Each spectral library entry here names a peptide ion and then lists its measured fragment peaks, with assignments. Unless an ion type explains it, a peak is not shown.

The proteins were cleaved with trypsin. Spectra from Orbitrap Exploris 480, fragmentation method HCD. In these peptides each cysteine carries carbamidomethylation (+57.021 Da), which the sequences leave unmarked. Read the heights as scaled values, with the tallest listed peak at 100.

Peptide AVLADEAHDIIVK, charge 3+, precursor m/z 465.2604
  110.071 (12) imm. H
  129.102 (24) y1-H2O
  130.086 (13) y1-NH3
  143.118 (100) a2
  147.113 (27) y1
  157.133 (23) internal LA-CO
  171.113 (36) b2
  185.128 (15) internal LA
  246.181 (11) y2
  520.272 (13) y9^2
  555.792 (22) y10^2
  612.334 (27) y11^2
  724.436 (13) y6
  1039.541 (13) y9
Assignment confidence: near certain, 99%

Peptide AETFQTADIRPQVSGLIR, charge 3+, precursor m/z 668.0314
  101.071 (11) imm. Q
  102.055 (14) imm. E
  120.081 (23) imm. F
  173.092 (44) a2
  175.119 (13) y1
  199.180 (24) internal LI-CO
  201.087 (68) b2
  221.128 (37) internal TF-CO
  227.175 (11) internal LI
  249.123 (12) internal TF
  276.133 (9) internal FQ
  284.124 (23) b3-H2O
  302.134 (32) b3
  377.182 (9) internal TFQ
  431.192 (10) b4-H2O
  513.314 (12) y9^2
  569.856 (82) y10^2
  627.369 (21) y11^2
  662.888 (40) y12^2
  713.411 (100) y13^2
  768.437 (15) y14-H2O^2
  768.929 (37) y14-NH3^2
  777.441 (89) y14^2
  850.975 (49) y15^2
  869.519 (12) y8
  892.987 (7) y16-NH3^2
  901.500 (50) y16^2
Assignment confidence: near certain, 99%

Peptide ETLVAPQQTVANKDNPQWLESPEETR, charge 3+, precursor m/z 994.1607
  213.086 (16) b2-H2O
  226.118 (16) internal PQ
  231.097 (12) b2
  276.166 (8) y2
  326.170 (42) b3-H2O
  344.181 (37) b3
  354.177 (11) internal PQQ
  415.257 (7) a4
  425.239 (18) b4-H2O
  443.250 (25) b4
  486.290 (8) a5
  496.275 (15) b5-H2O
  514.286 (16) b5
  625.326 (7) internal PQQTVA
  631.304 (18) y5
  686.330 (11) y11^2
  718.335 (27) y6
  847.379 (27) y7
  957.452 (11) y16^2
  960.463 (29) y8
  1006.984 (6) y17^2
  1057.513 (10) y18^2
  1121.545 (6) y19^2
  1146.541 (21) y9
  1234.105 (100) y21^2
  1261.106 (8) y22-NH3^2
  1371.653 (14) y11
  1485.692 (7) y12
Assignment confidence: near certain, 99%

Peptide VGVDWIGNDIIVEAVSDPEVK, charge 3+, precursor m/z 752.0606
  102.055 (22) imm. E
  129.102 (9) a2
  143.118 (9) internal IG-CO
  147.113 (23) y1
  171.113 (8) internal IG
  185.164 (13) internal IV-CO
  201.123 (15) internal DI-CO
  213.160 (15) internal IV
  227.102 (13) internal PE
  229.118 (37) internal DI
  246.181 (13) y2
  300.155 (13) internal VEA
  326.172 (17) internal PEV
  400.182 (9) internal IGND
  472.277 (100) y4
  557.276 (13) b5
  587.303 (22) y5
  670.355 (22) b6
  674.335 (85) y6
  773.404 (61) y7
  844.440 (67) y8
  955.473 (9) y9-H2O
  956.448 (56) b9
  973.485 (63) y9
  1051.525 (8) b10-H2O
  1052.506 (14) b10-NH3
  1069.534 (71) b10
  1072.552 (44) y10
  1165.597 (10) b11-NH3
  1182.617 (57) b11
  1185.637 (14) y11
Assignment confidence: near certain, 99%